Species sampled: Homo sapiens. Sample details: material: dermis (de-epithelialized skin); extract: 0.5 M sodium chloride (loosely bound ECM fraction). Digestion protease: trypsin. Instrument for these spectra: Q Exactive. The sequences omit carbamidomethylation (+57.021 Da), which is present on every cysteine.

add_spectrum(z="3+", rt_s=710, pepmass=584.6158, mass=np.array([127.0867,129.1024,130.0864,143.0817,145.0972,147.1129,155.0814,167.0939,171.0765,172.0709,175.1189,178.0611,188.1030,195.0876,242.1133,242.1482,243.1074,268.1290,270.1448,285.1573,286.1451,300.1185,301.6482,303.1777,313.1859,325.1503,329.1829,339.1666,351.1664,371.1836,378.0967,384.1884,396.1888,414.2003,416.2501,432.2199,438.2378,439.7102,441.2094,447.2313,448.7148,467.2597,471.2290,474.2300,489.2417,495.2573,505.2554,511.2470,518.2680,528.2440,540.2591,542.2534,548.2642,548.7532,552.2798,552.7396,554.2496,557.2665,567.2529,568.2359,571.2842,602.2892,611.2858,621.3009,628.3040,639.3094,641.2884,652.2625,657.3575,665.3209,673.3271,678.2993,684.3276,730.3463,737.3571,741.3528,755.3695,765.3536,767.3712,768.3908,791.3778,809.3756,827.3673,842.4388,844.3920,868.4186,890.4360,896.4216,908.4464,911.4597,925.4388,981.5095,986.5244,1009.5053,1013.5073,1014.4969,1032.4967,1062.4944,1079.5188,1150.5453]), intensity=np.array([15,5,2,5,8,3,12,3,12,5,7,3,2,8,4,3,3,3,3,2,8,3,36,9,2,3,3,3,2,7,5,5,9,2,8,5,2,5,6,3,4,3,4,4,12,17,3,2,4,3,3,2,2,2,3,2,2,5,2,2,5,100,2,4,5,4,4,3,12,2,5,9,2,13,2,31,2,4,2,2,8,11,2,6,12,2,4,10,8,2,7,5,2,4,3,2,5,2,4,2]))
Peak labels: 175.12: y1 +R | 303.18: y3 +AG | 432.22: y4 +E | 489.24: y5 +G | 602.29: y6 +P(ox) | 301.65: y6(2+) | 673.33: y7 +A | 730.35: y8 +G | 844.39: y9 +N | 557.27: y12(2+) +P(ox)GV | 155.08: b2 +GP | 268.13: b3 +P(ox) | 325.15: b4 +G | 396.19: b5 +A | 495.26: b6 +V | 552.28: b7 +G | 639.31: b8 +S | 809.38: b10 +P(ox)G | 908.45: b11 +V | 1079.52: b13 +NG | 1150.55: b14 +A | 471.23: y5-H2O | 827.37: y9-NH3 | 548.26: y12-H2O(2+) | 548.75: y12-NH3(2+) | 621.30: b8-H2O | 890.44: b11-H2O | 1062.49: b13-NH3 | 127.09: a2 | 467.26: a6 | 143.08: int P(ox)G-CO | 171.08: int P(ox)G | 172.07: int NG | 242.11: int P(ox)GA | 243.11: int NGA | 270.14: int P(ox)GV | 285.16: int GAVG | 300.12: int P(ox)GE | 339.17: int PP(ox)GA | 384.19: int P(ox)GVN | 438.24: int PP(ox)GAV | 441.21: int P(ox)GVNG
Putative IDs:
#1 GPP(ox)GAVGSP(ox)GVNGAP(ox)GEAGR: favoured, 65%
#2 GP(ox)PGAVGSP(ox)GVNGAP(ox)GEAGR: outside chance, 10%
#3 anything else: outside chance, 25%
The doubt is over which residue is modified.
Measured neutral mass: 1750.826 Da